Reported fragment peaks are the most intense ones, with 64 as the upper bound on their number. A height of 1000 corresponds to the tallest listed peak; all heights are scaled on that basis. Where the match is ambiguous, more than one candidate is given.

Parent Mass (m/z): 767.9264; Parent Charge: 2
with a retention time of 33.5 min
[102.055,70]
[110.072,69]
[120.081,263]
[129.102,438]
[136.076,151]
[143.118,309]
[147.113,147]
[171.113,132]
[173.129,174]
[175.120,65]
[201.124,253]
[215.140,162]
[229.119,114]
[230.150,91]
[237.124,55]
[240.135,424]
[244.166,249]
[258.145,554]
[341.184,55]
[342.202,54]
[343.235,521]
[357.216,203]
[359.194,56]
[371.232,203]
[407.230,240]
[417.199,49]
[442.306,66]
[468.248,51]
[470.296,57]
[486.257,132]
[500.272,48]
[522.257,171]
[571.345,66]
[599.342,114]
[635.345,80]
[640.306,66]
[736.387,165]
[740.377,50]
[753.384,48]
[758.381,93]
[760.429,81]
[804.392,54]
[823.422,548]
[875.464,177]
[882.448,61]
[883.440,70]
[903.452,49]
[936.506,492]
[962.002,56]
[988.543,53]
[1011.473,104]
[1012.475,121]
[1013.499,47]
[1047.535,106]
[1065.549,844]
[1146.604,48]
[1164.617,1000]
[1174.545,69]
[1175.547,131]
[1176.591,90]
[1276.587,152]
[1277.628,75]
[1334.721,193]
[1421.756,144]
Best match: ISGIVELSTIDYPK (confidence 99%)
Modifications: none
Mass error: +6.0 ppm
Intensity explained: 78%
Cleavages seen: 13 of 13
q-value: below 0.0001
Source protein: Radical-activating enzyme (act, Q6LZP4)
Precursor neutral mass: 1533.838 Da
Order taken from the database: none
What each peak is: 1164.62: y_10, 1065.55: y_9, 258.15: b_3, 823.42: y_7, 343.24: a_4, 936.51: y_8, 129.10: y_1-H2O, 240.14: b_3-H2O, 143.12: int GI-CO, 201.12: b_2, 244.17: y_2, 407.23: y_3, 371.23: b_4, 357.22: int SGIV, 1334.72: y_12, 173.13: a_2, 522.26: y_4, 736.39: y_6, 215.14: int TI, 136.08: imm(Y), 147.11: y_1, 1421.76: y_13, 171.11: int GI, 599.34: b_6, 229.12: int VE, 1047.54: y_9-H2O, 230.15: a_3, 635.35: y_5, 102.06: imm(E), 442.31: a_5, 571.35: a_6, 470.30: b_5, 342.20: int IVE, 417.20: int STID, 1146.60: y_10-H2O

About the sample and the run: Species listed for the study: Nitratidesulfovibrio vulgaris str. Hildenborough and Methanococcus maripaludis S2. Peptides were produced with trypsin as the protease. Spectra were acquired by HCD fragmentation; the instrument was Orbitrap Exploris 480.